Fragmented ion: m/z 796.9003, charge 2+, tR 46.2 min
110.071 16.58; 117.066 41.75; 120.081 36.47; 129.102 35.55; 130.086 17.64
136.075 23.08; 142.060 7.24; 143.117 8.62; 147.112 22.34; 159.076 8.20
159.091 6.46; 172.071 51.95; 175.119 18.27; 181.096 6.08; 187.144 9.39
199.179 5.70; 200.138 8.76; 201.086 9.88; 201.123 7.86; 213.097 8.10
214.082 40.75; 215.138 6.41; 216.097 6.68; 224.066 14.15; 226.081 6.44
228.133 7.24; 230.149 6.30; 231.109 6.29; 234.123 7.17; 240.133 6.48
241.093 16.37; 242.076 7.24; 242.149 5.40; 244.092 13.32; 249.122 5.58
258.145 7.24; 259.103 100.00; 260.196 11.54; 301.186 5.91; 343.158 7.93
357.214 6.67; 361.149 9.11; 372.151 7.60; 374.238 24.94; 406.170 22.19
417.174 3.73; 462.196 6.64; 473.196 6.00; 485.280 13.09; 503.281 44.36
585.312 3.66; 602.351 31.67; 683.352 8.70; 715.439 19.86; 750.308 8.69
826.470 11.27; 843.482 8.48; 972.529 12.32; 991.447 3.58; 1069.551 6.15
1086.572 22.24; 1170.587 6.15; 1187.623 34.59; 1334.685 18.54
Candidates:
1. [+57.0215]-SNFTNEQLVENLK - 0.70
2. anything else - 0.30
Peak labels: y1 147.112, y2 260.196, y3 374.238, y4 503.281, y5 602.351, y6 715.439, y7 843.482, y8 972.529, y9 1086.572, y10 1187.623, y11 1334.685, b2 259.103, b3 406.170, b6 750.308, b8 991.447, y1-H2O 129.102, y1-NH3 130.086, y3-NH3 357.214, y7-NH3 826.470, y9-NH3 1069.551, y10-NH3 1170.587, y10-H2O 2+ 585.312, b2-H2O 241.093, b2-NH3 242.076, a1 117.066, a2 231.109, internal-NL-CO 200.138, internal-TN 216.097, internal-NE-H2O 226.081, internal-NL 228.133, internal-QL 242.149, internal-NE 244.092, internal-FT 249.122, internal-VEN 343.158, internal-NEQ 372.151, internal-TNEQ 473.196, imm F 120.081

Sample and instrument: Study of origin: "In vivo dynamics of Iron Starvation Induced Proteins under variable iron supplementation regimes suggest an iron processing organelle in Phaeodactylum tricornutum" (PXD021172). The sample was prepared from Phaeodactylum tricornutum. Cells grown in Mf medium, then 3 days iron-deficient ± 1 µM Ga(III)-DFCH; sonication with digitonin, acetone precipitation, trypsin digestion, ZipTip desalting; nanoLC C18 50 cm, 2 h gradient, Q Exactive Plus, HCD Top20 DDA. The sample: material: cells. The protein sample was treated with trypsin for digestion. Spectrometer: Q Exactive Plus.